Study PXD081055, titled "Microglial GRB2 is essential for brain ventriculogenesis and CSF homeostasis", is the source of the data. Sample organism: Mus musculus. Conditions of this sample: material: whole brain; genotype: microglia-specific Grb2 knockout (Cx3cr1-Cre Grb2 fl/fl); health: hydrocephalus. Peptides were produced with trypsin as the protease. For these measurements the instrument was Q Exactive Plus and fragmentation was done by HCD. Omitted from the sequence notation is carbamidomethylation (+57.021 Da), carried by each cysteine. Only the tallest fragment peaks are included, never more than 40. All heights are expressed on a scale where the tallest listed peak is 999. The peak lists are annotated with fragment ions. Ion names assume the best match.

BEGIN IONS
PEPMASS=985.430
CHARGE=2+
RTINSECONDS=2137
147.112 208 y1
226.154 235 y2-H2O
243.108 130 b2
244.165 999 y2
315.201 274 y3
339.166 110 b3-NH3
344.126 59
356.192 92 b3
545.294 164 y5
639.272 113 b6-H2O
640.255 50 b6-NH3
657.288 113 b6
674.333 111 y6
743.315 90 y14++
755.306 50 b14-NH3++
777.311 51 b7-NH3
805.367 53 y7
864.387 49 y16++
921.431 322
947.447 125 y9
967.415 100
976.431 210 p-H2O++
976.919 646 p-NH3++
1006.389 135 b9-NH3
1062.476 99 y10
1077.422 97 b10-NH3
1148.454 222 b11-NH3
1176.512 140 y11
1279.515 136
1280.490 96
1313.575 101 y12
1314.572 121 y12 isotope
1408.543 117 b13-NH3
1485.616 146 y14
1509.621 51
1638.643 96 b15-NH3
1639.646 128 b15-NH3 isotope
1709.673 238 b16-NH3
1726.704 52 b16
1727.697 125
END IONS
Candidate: QNLEGDHNDAAMETEAPK
Certainty: 99%
Mods: none | Molecular formula: C79H124N24O33S | Bonds covered: 13 of 17 | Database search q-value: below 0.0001 | From protein: Heat shock 70 kDa protein 4L (Hspa4l, P48722) | Protein positions: 501-518 | Organism: Mus musculus | Precursor neutral mass: 1968.845 Da | Stretches of unproven order: Q1-N2, G5-D6, T14-E15